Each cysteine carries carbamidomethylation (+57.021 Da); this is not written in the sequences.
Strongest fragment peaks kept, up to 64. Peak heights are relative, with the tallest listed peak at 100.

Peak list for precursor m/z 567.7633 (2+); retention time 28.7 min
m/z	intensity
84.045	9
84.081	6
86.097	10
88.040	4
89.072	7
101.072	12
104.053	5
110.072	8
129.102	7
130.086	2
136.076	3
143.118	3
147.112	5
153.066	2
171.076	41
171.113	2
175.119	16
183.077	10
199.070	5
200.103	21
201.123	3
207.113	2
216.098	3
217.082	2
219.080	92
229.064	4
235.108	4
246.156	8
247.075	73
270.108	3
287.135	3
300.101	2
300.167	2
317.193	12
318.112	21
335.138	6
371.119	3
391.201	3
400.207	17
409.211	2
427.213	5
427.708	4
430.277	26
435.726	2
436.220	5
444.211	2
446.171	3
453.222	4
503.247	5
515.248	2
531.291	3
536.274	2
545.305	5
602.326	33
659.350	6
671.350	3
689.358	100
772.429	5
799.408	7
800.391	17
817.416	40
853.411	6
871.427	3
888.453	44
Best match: DMAQSGDLAAR [very high, 99%]
Calculated monoisotopic mass: 1133.5135 Da | Error: -1.3 ppm | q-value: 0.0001 | Measured neutral mass: 1133.512 Da
Interpreted peaks: 175.119: y1, 246.156: y2, 317.193: y3, 430.277: y4, 545.305: y5, 602.326: y6, 689.358: y7, 817.416: y8, 409.211: y8 2+, 888.453: y9, 247.075: b2, 318.112: b3, 446.171: b4, 300.167: y3-NH3, 671.350: y7-H2O, 799.408: y8-H2O, 800.391: y8-NH3, 400.207: y8-H2O 2+, 871.427: y9-NH3, 435.726: y9-H2O 2+, 436.220: y9-NH3 2+, 229.064: b2-H2O, 300.101: b3-H2O, 88.040: a1, 219.080: a2, 200.103: internal-AQ, 216.098: internal-QS, 287.135: internal-AQS, 84.045: Imm-Q-NH3, 86.097: Imm-L/I, 101.072: Imm-Q, 104.053: Imm-M

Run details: Organism: Methylocystis hydrogenophila. Recorded for this sample: strain: SC2; material: cells. Protease: trypsin. Run on Q Exactive.